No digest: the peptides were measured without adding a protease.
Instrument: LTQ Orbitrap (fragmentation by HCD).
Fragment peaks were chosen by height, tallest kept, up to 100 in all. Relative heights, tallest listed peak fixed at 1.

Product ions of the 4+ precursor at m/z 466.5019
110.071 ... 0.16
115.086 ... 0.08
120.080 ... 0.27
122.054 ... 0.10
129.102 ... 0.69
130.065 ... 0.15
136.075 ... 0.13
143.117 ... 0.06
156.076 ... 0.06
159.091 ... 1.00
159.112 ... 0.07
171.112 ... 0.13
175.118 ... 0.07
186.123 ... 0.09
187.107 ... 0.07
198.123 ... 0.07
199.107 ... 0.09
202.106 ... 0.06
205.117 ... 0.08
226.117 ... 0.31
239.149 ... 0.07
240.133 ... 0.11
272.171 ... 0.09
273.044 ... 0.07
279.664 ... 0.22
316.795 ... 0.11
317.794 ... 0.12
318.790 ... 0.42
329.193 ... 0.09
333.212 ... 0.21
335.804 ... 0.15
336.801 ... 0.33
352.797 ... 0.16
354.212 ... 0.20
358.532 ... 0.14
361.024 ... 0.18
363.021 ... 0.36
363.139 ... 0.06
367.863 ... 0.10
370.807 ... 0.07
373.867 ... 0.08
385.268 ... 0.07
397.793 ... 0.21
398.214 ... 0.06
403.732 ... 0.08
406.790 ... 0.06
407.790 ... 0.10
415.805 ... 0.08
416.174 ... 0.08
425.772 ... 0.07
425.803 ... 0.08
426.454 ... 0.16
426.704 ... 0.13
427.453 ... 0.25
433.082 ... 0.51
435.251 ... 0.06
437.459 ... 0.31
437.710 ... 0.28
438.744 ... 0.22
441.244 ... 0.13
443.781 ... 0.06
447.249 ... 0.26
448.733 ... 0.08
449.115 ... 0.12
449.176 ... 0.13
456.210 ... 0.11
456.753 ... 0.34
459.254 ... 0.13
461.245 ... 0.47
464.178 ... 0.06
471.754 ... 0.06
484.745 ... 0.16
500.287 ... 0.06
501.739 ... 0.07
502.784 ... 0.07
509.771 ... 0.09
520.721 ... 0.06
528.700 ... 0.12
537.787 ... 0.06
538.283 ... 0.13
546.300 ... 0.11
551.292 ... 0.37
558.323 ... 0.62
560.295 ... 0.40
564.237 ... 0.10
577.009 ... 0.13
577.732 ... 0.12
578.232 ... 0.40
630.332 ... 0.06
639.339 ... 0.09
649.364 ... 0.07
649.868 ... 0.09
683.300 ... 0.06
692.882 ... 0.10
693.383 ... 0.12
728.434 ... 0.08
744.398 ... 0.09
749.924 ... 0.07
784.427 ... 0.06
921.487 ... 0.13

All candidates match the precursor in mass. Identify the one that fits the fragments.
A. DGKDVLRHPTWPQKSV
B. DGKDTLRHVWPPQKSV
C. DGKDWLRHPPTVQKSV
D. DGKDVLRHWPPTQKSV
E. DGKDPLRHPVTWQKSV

Result: A, DGKDVLRHPTWPQKSV. Compare the matched b and y ions: 13 for A, 5 for B, 3 for C, 7 for D and 3 for E.

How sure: 99%
Assigned peaks: 110.071 imm H; 159.091 imm W; 187.107 y(2)-H2O; 205.117 y(2); 279.664 y(5)(2+); 333.212 y(3); 354.212 PQK internal; 373.867 b(10)(3+); 416.174 b(4); 441.244 PQKS internal; 461.245 b(8)(2+); 471.754 y(8)(2+); 509.771 b(9)(2+); 551.292 b(10)-H2O(2+); 558.323 y(5); 560.295 b(10)(2+); 744.398 y(6); 784.427 b(7); 921.487 b(8)